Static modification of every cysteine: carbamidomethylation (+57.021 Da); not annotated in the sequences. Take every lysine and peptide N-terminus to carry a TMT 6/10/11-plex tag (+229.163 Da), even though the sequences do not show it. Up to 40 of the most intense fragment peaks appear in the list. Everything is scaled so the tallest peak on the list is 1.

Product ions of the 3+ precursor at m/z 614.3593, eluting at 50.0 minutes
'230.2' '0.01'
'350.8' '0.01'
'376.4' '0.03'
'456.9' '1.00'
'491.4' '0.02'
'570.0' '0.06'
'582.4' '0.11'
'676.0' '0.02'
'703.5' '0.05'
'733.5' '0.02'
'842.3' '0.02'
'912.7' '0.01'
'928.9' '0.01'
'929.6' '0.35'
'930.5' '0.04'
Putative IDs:
1. LKPDPEPDDK	0.99
Chemical formula: C74[13C]12H140N15[15N]3O25
Share of listed intensity explained: 89%
Protein: PSME3-interacting protein (PSME3IP1, Q9GZU8)
Protein positions: 171-180
Measured neutral mass: 1840.056 Da
Order not shown by the fragments: L1-D4, P5-E6, P7-D8
Assignments: 456.9 -> b4++, 929.6 -> y6, 570.0 -> b6++, 703.5 -> y4, 930.5 -> y6 13C, 376.4 -> y1, 491.4 -> y2, 912.7 -> b4

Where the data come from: Organism: Homo sapiens. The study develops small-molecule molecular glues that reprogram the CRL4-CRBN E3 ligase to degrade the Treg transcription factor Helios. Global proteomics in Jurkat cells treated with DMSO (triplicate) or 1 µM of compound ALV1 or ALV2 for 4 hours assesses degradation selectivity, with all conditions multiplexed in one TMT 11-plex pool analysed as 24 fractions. Sample details: run type: fraction series; strain: Jurkat; material: cells; health: T-cell acute lymphoblastic leukemia cell line; time: 4 hours; tmt channels: vehicle (DMSO) x3, ALV1 1 µM, ALV2 1 µM; fraction: 14. Protease: trypsin. Measured on Orbitrap Fusion Lumos (CID). MS2 resolution: low (0.5 m/z tolerance).